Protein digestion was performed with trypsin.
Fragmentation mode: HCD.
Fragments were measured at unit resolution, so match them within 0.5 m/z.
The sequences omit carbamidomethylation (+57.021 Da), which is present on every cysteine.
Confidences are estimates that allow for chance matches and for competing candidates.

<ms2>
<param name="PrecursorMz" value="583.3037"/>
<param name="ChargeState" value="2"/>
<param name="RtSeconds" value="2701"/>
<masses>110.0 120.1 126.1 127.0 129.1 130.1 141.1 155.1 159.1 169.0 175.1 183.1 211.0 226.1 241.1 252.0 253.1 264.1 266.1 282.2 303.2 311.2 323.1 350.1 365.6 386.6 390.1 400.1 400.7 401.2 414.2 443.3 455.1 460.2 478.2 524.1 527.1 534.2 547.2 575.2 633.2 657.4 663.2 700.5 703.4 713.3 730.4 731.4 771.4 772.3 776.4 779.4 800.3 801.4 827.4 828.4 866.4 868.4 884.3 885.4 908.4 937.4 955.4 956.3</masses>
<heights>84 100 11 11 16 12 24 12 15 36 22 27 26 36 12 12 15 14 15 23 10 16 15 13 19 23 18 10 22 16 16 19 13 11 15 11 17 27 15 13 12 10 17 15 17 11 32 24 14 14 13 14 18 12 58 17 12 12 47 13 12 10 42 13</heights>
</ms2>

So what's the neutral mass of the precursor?
(m/z − 1.00728) × 2 = 1164.593 Da.

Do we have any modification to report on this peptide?
None to report.

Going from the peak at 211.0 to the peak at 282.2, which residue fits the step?
Observed difference: 71.2. Matching residue: alanine (A). Residue mass: 71.0.

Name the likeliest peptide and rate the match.
1. LPAGPPVSGHFS (very strong)

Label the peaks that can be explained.
mz,ion
110.0,immonium H
120.1,immonium F
183.1,a2
211.0,b2
253.1,y2
264.1,b3-H2O
282.2,b3
311.2,a4
365.6,y7^2+
390.1,y3
414.2,y8^2+
478.2,y10^2+
534.2,y5
633.2,y6
730.4,y7
776.4,b9
827.4,y8
828.4,y8 isotope
866.4,y9-H2O
884.3,y9
885.4,y9 isotope
937.4,y10-H2O
955.4,y10
956.3,y10 isotope

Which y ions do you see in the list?
y2, y3, y5, y6, y7, y8, y9 and y10.